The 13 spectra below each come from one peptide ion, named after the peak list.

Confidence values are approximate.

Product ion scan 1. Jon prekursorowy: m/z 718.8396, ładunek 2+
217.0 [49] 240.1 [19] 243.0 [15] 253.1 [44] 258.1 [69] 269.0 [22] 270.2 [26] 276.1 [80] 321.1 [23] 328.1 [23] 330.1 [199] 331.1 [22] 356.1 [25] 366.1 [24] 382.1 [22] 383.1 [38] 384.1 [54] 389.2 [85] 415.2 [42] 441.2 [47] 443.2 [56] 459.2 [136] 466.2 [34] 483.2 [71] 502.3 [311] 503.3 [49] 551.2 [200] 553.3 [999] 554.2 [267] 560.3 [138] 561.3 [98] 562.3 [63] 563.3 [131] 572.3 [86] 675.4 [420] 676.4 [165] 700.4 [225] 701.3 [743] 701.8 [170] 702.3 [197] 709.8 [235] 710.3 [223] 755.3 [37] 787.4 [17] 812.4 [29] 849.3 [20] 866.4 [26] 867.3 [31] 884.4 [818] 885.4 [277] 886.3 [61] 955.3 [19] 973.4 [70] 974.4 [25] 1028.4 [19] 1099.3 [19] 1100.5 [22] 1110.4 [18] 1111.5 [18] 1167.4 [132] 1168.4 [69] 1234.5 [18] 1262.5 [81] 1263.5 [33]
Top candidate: LRGHSMSDSGAYR
Match probability: 0.99
Alternatives: none found
Error: +1.4 ppm
Matched intensity: 44%
Organism: Acidithiobacillus caldus
Peak assignments: 253.1 = b2-NH3 | 270.2 = b2 | 321.1 = y2-NH3 | 466.2 = y4 | 551.2 = b5 | 553.3 = y5 | 554.2 = y5 13C | 709.8 = p-H2O^2+ | 755.3 = y7 | 866.4 = b8-H2O | 867.3 = b8-NH3 | 884.4 = b8 | 885.4 = b8 13C | 955.3 = y9-H2O | 973.4 = y9 | 974.4 = y9 13C | 1028.4 = b10 | 1167.4 = y11 | 1168.4 = y11 13C | 1262.5 = b12 | 1263.5 = b12 13C

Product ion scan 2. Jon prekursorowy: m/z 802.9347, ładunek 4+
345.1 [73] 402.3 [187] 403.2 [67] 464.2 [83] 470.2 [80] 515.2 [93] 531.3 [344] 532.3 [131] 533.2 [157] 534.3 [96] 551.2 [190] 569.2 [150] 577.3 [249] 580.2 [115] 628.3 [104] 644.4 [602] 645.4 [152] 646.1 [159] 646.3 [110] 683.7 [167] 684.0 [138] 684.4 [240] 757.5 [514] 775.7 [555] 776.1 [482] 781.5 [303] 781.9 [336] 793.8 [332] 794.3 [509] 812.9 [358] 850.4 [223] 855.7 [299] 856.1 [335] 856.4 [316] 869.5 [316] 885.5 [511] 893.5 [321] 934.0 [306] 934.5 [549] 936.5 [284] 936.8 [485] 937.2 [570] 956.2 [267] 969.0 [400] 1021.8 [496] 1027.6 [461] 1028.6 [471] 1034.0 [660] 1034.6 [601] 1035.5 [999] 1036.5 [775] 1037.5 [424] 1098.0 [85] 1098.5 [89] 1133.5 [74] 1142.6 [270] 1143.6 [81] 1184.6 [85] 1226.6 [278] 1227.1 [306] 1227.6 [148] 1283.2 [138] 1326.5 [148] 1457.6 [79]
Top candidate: RAVVEQEQSAERGALLESIQEGAILEGVVK
Match probability: 0.99
Alternatives: none found
Error: -0.1 ppm
Matched intensity: 44%
Organism: Acidithiobacillus caldus
Peak assignments: 345.1 = y3 | 402.3 = y4 | 403.2 = y4 13C | 531.3 = y5 | 532.3 = y5 13C | 580.2 = b16^3+ | 628.3 = y12^2+ | 644.4 = y6 | 645.4 = y6 13C | 757.5 = y7 | 775.7 = b21^3+ | 812.9 = b15^2+ | 856.1 = b24^3+ | 869.5 = b16^2+ | 885.5 = y9 | 893.5 = b25^3+ | 934.5 = b17^2+ | 936.8 = b26^3+ | 1021.8 = b29^3+ | 1027.6 = b9 | 1034.0 = b19^2+ | 1098.0 = b20^2+ | 1098.5 = b10 | 1142.6 = y11 | 1143.6 = y11 13C | 1226.6 = b23^2+ | 1283.2 = b24^2+

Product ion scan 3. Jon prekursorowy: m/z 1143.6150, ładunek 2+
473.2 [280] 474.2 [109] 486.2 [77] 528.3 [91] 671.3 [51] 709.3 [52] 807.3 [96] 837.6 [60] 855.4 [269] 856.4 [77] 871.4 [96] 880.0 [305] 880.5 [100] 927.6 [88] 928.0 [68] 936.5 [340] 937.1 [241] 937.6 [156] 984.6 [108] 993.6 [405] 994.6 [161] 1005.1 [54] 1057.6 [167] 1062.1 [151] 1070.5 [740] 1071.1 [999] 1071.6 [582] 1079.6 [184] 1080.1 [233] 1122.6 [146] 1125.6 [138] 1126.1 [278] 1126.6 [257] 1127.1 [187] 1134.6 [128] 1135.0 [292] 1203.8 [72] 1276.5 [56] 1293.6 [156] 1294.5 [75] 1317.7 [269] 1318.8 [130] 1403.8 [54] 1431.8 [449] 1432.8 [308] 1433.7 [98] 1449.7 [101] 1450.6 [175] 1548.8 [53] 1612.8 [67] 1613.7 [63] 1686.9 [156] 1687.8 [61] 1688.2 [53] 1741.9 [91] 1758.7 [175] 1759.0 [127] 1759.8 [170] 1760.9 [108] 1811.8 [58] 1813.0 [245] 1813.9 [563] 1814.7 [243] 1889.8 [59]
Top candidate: ATLELPLVRPLNNPSANSHDK
Match probability: 0.99
Alternatives: none found
Error: +1.2 ppm
Matched intensity: 46%
Peak assignments: 486.2 = y4 | 528.3 = b5 | 671.3 = y6 | 837.6 = b8 | 855.4 = y8 | 856.4 = y8 13C | 880.0 = y16^2+ | 927.6 = y17-H2O^2+ | 936.5 = y17^2+ | 993.6 = b9 | 994.6 = b9 13C | 1057.6 = y19^2+ | 1071.1 = b20^2+ | 1134.6 = p-H2O^2+ | 1203.8 = b11 | 1276.5 = y12-NH3 | 1293.6 = y12 | 1294.5 = y12 13C | 1317.7 = b12 | 1318.8 = b12 13C | 1403.8 = a13 | 1431.8 = b13 | 1432.8 = b13 13C | 1449.7 = y13 | 1548.8 = y14 | 1686.9 = b16 | 1687.8 = b16 13C | 1741.9 = y16-NH3 | 1759.0 = y16 | 1759.8 = y16 13C

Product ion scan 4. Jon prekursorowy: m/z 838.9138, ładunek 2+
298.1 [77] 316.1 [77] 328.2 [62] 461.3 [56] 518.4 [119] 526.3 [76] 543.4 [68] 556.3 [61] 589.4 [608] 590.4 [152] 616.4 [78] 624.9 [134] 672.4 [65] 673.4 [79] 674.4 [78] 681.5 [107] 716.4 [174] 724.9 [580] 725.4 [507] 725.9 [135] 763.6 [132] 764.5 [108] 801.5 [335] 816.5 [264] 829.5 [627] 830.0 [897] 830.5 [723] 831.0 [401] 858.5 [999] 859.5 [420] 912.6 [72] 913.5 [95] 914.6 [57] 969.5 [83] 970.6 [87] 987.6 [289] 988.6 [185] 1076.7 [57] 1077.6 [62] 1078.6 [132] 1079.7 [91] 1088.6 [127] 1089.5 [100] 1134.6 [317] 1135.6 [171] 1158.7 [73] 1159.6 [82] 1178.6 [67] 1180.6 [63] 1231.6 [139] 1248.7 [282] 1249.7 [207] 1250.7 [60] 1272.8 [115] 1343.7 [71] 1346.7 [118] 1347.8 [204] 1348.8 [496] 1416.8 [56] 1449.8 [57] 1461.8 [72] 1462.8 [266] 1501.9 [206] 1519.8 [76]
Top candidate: VESINFEGPDATRNK
Match probability: 0.99
Alternatives: none found
Error: -2.1 ppm
Matched intensity: 54%
Organism: Acidithiobacillus caldus
Peak assignments: 298.1 = b3-H2O | 316.1 = b3 | 518.4 = y4 | 526.3 = b5-NH3 | 543.4 = b5 | 589.4 = y5 | 590.4 = y5 13C | 624.9 = y11^2+ | 672.4 = b6-H2O | 673.4 = b6-NH3 | 681.5 = y12^2+ | 724.9 = y13^2+ | 801.5 = y7 | 830.0 = p-H2O^2+ | 858.5 = y8 | 859.5 = y8 13C | 969.5 = y9-H2O | 987.6 = y9 | 988.6 = y9 13C | 1088.6 = b10 | 1089.5 = b10 13C | 1134.6 = y10 | 1135.6 = y10 13C | 1159.6 = b11 | 1231.6 = y11-NH3 | 1248.7 = y11 | 1249.7 = y11 13C | 1343.7 = y12-H2O | 1416.8 = b13

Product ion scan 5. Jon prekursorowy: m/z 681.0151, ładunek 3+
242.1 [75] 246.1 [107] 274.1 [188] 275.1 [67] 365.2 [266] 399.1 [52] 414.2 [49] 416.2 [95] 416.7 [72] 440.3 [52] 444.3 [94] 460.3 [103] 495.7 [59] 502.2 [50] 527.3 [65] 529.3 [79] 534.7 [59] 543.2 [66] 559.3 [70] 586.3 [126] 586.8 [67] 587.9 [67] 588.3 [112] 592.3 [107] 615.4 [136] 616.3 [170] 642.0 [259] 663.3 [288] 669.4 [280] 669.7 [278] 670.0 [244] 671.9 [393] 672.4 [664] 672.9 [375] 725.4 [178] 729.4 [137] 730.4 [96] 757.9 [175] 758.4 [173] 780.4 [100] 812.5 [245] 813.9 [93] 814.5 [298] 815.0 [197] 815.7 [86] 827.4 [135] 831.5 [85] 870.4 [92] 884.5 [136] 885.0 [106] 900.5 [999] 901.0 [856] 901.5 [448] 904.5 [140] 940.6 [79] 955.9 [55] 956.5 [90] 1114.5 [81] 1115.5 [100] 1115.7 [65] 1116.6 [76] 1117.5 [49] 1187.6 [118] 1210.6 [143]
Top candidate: LQGDLLDDGRGTALSPEQR
Match probability: 0.98
Alternatives: none found
Error: -0.1 ppm
Matched intensity: 25%
Peak assignments: 242.1 = b2 | 365.2 = y6^2+ | 527.3 = b5 | 529.3 = y4 | 586.3 = y11^2+ | 616.3 = y5 | 729.4 = y6 | 757.9 = y14^2+ | 814.5 = y15^2+ | 870.4 = b8 | 884.5 = y8-NH3 | 900.5 = y17^2+ | 1114.5 = y10

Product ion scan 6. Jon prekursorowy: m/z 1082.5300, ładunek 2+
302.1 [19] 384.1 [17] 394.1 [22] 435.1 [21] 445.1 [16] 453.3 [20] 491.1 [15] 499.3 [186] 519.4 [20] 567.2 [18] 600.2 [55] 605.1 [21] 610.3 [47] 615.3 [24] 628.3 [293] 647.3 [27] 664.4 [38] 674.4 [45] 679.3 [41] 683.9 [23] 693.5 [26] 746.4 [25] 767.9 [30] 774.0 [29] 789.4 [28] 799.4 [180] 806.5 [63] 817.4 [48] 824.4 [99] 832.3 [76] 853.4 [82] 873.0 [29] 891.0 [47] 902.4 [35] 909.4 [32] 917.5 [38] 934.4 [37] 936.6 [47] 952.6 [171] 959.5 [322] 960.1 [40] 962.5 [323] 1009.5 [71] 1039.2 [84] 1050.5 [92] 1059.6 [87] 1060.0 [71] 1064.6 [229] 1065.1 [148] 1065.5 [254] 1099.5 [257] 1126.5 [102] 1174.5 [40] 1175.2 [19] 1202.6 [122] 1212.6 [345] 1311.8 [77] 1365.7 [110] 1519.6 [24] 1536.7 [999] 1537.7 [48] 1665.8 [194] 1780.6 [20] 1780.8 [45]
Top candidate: VFHDEPQVLHYGNPGEGLR
Match probability: 0.99
Alternatives: none found
Error: -2.0 ppm
Matched intensity: 69%
Organism: Acidithiobacillus caldus
Peak assignments: 384.1 = b3 | 499.3 = b4 | 600.2 = a5 | 628.3 = b5 or y6 | 647.3 = y12-H2O^2+ | 799.4 = y8 | 817.4 = b14^2+ | 824.4 = y15-H2O^2+ | 853.4 = b7 | 891.0 = y16^2+ | 934.4 = b8-H2O | 952.6 = b8 | 959.5 = y17^2+ | 962.5 = y9 | 1065.5 = b9 | 1099.5 = y10 | 1202.6 = b10 | 1212.6 = y11 | 1311.8 = y12 | 1365.7 = b11 | 1536.7 = y14 or b13 | 1665.8 = y15 | 1780.8 = y16

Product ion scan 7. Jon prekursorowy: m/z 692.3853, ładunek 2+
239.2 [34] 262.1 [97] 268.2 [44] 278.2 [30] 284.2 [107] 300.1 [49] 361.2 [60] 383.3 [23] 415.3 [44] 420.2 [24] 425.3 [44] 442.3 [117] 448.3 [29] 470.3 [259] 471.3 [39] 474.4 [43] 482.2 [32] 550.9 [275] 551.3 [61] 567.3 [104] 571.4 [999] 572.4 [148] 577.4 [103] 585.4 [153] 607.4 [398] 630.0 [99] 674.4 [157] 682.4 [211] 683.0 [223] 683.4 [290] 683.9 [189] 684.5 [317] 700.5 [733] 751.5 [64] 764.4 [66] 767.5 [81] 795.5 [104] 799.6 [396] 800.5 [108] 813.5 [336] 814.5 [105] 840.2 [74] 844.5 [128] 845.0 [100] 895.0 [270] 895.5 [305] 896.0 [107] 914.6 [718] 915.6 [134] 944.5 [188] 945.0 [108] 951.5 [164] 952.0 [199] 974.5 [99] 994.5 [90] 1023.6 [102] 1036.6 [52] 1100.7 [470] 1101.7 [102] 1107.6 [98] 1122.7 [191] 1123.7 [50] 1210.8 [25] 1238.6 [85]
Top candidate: GLLWDVEPIVSR
Match probability: 0.99
Alternatives: none found
Error: +0.2 ppm
Matched intensity: 65%
Organism: Acidithiobacillus caldus
Peak assignments: 262.1 = y2 | 284.2 = b3 | 361.2 = y3 | 442.3 = a4 | 470.3 = b4 | 471.3 = b4 13C | 474.4 = y4 | 550.9 = y9^2+ | 567.3 = b5-H2O | 571.4 = y5 | 572.4 = y5 13C | 585.4 = b5 | 607.4 = y10^2+ | 682.4 = y6-H2O | 684.5 = b6 | 700.5 = y6 | 795.5 = b7-H2O | 799.6 = y7 | 800.5 = y7 13C | 813.5 = b7 | 814.5 = b7 13C | 914.6 = y8 | 915.6 = y8 13C | 1023.6 = b9 | 1100.7 = y9 | 1101.7 = y9 13C | 1122.7 = b10 | 1123.7 = b10 13C

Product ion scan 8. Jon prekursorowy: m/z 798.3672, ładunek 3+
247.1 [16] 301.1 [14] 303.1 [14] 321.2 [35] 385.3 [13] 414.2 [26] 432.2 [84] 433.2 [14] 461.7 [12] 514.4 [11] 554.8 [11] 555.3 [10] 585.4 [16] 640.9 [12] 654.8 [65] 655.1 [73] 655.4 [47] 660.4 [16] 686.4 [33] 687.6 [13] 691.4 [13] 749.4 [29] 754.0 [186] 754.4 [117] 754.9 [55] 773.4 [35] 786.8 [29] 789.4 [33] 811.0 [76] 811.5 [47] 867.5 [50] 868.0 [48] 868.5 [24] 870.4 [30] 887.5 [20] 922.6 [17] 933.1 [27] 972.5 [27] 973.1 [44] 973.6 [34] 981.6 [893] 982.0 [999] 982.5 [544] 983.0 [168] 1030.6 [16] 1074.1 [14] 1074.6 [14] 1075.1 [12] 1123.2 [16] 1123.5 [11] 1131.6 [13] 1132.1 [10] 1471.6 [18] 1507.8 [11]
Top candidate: MDGQPMLNPEGDADVHTAELPR
Match probability: 0.99
Alternatives: none found
Error: +0.4 ppm
Matched intensity: 37%
Peak assignments: 414.2 = b4-H2O | 432.2 = b4 | 433.2 = b4 13C | 654.8 = y18^3+ | 686.4 = y6 | 687.6 = y6 13C | 754.0 = y14^2+ | 773.4 = b7 | 811.0 = y15^2+ | 867.5 = y16^2+ | 870.4 = b8-NH3 | 933.1 = y17^2+ | 972.5 = y18-H2O^2+ | 981.6 = y18^2+ | 1471.6 = b14

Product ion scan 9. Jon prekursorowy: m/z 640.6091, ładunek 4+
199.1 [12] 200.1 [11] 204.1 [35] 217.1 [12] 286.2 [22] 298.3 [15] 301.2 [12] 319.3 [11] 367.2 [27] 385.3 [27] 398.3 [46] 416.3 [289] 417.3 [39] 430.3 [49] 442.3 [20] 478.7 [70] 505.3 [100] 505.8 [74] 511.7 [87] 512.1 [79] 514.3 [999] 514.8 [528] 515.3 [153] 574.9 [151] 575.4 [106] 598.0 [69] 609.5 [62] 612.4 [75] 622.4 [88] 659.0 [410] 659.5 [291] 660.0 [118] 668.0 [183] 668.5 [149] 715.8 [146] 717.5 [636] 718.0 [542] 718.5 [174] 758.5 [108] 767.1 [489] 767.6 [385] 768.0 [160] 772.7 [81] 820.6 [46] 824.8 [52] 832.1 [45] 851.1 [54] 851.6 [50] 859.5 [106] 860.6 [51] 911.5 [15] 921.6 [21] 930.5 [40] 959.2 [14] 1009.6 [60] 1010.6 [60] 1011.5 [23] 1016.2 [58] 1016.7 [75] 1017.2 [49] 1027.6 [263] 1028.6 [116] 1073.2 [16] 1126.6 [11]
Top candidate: AAADLRLPLNLSVVVPASENLPDGK
Match probability: 0.99
Alternatives: none found
Error: +0.2 ppm
Matched intensity: 51%
Organism: Acidithiobacillus caldus
Peak assignments: 204.1 = y2 | 398.3 = y4-H2O | 416.3 = y4 | 417.3 = y4 13C | 430.3 = y8^2+ | 442.3 = b5 | 514.3 = y10^2+ | 574.9 = b11^2+ | 609.5 = b12-H2O^2+ | 659.0 = b13-H2O^2+ | 668.0 = b13^2+ | 717.5 = b14^2+ | 767.1 = b15^2+ | 772.7 = y7 | 851.1 = b17^2+ | 859.5 = y8 | 860.6 = y8 13C | 921.6 = b9 | 930.5 = y9 | 1009.6 = y10-H2O | 1016.2 = b20^2+ | 1027.6 = y10 | 1028.6 = y10 13C | 1126.6 = y11

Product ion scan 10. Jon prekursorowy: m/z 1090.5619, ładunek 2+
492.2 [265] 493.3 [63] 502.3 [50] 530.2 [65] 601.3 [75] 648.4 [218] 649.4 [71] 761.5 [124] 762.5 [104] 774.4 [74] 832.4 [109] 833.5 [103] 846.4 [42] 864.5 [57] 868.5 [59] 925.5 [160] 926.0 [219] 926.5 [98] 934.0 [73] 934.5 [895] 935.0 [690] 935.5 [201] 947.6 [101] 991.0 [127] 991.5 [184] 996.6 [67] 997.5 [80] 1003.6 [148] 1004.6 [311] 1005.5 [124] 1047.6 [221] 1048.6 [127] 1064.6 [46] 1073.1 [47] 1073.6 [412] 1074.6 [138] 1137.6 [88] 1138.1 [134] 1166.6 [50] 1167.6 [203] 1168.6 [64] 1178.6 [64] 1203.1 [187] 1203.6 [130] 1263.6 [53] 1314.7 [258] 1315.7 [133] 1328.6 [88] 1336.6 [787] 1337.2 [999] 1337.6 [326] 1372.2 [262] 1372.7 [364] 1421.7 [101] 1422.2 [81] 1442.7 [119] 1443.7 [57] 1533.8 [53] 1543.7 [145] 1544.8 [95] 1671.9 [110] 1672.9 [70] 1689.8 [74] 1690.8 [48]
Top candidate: EALPVQTQFYGNALGVSMVR
Match probability: 0.90
Alternatives: none found
Error: -0.1 ppm
Matched intensity: 13%
Organism: Acidithiobacillus caldus
Peak assignments: 492.2 = y4 or b5-H2O | 502.3 = y10^2+ | 648.4 = y6 | 649.4 = y6 13C | 761.5 = y7 | 832.4 = y8 | 934.0 = y17^2+ | 996.6 = b9-H2O | 997.5 = b9-NH3 | 1003.6 = y10 | 1166.6 = y11 | 1671.9 = b16-NH3 | 1672.9 = b16-NH3 13C

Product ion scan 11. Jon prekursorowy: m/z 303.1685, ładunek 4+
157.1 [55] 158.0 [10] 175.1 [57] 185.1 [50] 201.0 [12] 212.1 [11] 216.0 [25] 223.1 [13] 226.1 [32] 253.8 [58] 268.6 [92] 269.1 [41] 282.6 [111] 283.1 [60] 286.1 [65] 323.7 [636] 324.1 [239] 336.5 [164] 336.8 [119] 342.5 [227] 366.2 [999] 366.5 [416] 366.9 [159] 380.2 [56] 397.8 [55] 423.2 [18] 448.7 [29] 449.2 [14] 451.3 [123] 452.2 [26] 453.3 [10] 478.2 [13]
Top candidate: LAEHIPSMRR
Match probability: 0.99
Alternatives: none found
Error: +0.1 ppm
Matched intensity: 46%
Organism: Acidithiobacillus caldus
Peak assignments: 175.1 = y1 | 185.1 = b2 | 226.1 = b4^2+ | 282.6 = b5^2+ | 286.1 = a3 | 323.7 = y5^2+ | 342.5 = y8^3+ | 366.5 = y9^3+ | 380.2 = y6^2+ | 448.7 = y7^2+ | 451.3 = b4 | 452.2 = b4 13C

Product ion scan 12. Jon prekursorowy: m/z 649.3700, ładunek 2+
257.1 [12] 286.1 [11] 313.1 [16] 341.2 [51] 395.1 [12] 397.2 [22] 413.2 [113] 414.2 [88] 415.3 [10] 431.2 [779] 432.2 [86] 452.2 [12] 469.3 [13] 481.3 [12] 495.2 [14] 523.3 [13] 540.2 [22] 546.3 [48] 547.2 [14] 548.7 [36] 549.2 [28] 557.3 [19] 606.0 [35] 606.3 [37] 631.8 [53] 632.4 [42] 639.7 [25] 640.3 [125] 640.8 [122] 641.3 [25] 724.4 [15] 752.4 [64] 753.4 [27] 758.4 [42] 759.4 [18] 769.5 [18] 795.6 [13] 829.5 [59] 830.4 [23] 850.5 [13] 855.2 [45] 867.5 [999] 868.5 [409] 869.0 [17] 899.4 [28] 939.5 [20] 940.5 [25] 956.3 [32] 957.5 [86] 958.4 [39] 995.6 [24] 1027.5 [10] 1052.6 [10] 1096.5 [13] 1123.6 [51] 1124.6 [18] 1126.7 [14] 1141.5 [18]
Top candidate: ALRQALVDQGAR
Match probability: 0.99
Alternatives: none found
Error: -0.6 ppm
Matched intensity: 77%
Organism: Acidithiobacillus caldus
Peak assignments: 341.2 = b3 | 413.2 = y4-H2O | 431.2 = y4 | 432.2 = y4 13C | 540.2 = b5 | 546.3 = y5 | 547.2 = y5 13C | 640.3 = p-H2O^2+ | 752.4 = b7 | 753.4 = b7 13C | 758.4 = y7 | 759.4 = y7 13C | 829.5 = y8 | 830.4 = y8 13C | 867.5 = b8 | 868.5 = b8 13C | 940.5 = y9-NH3 | 957.5 = y9 | 958.4 = y9 13C | 995.6 = b9 | 1052.6 = b10 | 1123.6 = b11 | 1124.6 = b11 13C

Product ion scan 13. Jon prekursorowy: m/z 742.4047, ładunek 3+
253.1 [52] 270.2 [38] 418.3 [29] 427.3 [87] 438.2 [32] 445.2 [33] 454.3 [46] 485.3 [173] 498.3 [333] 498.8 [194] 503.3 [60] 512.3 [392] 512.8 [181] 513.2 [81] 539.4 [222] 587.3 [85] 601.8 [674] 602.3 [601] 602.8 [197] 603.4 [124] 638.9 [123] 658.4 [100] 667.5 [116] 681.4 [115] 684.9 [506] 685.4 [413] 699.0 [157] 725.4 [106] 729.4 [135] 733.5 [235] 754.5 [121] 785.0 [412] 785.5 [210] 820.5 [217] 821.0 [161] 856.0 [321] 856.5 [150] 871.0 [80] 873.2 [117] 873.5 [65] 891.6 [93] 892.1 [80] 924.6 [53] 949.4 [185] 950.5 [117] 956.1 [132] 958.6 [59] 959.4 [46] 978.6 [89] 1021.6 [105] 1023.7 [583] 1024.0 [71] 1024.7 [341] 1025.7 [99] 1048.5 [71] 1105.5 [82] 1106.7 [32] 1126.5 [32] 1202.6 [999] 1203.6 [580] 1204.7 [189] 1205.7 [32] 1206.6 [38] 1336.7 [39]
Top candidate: IRLGVKGEAVPGVSYNFQYK
Match probability: 0.99
Alternatives: none found
Error: -3.7 ppm
Matched intensity: 42%
Organism: Acidithiobacillus caldus
Peak assignments: 270.2 = b2 | 427.3 = b8^2+ | 438.2 = y3 | 503.3 = b10-H2O^2+ | 512.3 = b10^2+ | 539.4 = b5 | 601.8 = y10^2+ | 638.9 = b13^2+ | 667.5 = b6 | 681.4 = y5-H2O | 821.0 = b16^2+ | 924.6 = b9 | 949.4 = y7 | 950.5 = y7 13C | 958.6 = b18^2+ | 978.6 = y18^2+ | 1023.7 = b10 | 1048.5 = y8 | 1105.5 = y9 | 1106.7 = y9 13C | 1202.6 = y10 | 1203.6 = y10 13C

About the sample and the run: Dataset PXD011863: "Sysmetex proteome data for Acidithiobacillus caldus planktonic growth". The sample was prepared from Acidithiobacillus caldus. The digest was prepared with trypsin. Mass spectrometer: LTQ Orbitrap Elite. Fragment m/z values are accurate only to about 0.5.